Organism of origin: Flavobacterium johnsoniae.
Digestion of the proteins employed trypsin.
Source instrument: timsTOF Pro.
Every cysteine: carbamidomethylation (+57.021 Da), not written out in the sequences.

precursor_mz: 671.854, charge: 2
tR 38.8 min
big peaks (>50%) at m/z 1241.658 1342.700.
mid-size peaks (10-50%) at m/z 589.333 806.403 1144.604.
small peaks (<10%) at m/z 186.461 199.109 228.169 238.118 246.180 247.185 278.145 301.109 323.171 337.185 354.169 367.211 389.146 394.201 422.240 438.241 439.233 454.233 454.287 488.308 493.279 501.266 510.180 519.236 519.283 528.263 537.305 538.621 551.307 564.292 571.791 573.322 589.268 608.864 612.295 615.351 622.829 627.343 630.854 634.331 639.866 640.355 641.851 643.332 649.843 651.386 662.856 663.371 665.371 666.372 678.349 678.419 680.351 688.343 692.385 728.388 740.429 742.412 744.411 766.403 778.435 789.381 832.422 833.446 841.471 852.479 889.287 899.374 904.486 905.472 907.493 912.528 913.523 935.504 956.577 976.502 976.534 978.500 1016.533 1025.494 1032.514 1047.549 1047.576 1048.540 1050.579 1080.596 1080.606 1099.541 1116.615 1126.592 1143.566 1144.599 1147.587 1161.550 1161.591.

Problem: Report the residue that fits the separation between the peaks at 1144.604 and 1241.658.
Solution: The residue matching the gap of 97.054 is proline (P), residue mass 97.053.

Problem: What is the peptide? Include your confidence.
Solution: TPPAAVQLM(+15.99)EAAK - very high

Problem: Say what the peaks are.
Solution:
678.35  y6
806.40  y7
905.47  y8
976.50  y9
1047.55  y10
1144.60  y11
1241.66  y12
199.11  b2
438.24  b5
537.31  b6
665.37  b7
778.44  b8
501.27  y5-CH4SO
742.41  y7-CH4SO
789.38  y7-NH3
1080.61  y11-CH4SO
1126.59  y11-H2O
564.29  y11-NH3++
278.15  b3-H2O
519.28  b6-H2O
662.86  precursor-H2O++
1342.70  precursor
337.19  int PPAA

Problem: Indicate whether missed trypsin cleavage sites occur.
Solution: No, none.

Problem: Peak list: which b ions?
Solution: b2, b5, b6, b7 and b8.

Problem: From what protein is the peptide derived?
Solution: Large ribosomal subunit protein uL11 (rplK, A5FIK2), residues 72 to 84.